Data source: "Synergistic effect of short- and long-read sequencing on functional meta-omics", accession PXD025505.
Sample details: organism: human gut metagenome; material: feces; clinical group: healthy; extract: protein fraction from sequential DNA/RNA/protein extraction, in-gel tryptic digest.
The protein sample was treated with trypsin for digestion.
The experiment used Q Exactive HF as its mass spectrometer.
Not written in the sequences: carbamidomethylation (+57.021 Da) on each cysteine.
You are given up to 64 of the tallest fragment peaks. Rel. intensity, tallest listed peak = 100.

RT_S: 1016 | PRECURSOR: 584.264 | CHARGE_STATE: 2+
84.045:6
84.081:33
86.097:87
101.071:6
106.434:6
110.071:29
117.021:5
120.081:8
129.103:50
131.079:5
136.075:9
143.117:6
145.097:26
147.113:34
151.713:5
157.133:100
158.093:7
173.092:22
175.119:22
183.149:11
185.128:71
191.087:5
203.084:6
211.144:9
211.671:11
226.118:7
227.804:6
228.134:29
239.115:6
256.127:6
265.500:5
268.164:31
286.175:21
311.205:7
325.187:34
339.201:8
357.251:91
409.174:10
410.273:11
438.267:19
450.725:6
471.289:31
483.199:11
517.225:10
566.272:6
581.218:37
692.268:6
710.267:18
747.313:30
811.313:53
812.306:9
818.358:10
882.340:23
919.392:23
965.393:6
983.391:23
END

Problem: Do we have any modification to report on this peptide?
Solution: Yes. To be listed: oxidation on M9.

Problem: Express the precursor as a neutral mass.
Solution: 1166.513 Da [(m/z − 1.00728) × 2].

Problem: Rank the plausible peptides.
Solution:
  ALTATEGDM[Oxidation]DK: confident, 99%

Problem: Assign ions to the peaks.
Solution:
84.045,E-H2O immonium
84.081,K-NH3 immonium
86.097,L/I immonium
129.103,y1-H2O
145.097,internal TA-CO
147.113,y1
157.133,a2
173.092,internal TA
185.128,b2
268.164,b3-H2O
286.175,b3
339.201,b4-H2O
409.174,y3
483.199,y9-H2O(2+)
517.225,y5-CH4SO
581.218,y5
692.268,y6-H2O
710.267,y6
747.313,y7-CH4SO
811.313,y7
882.340,y8
919.392,y9-CH4SO
965.393,y9-H2O
983.391,y9

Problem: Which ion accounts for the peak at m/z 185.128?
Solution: At m/z 185.128: b2, corresponding to the first 2 residues (AL), charge 1+.

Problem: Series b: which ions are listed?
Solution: b2 and b3.

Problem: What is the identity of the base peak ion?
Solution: For m/z 157.133, the assignment is a2: the first 2 residues (AL), charge 1+, minus CO.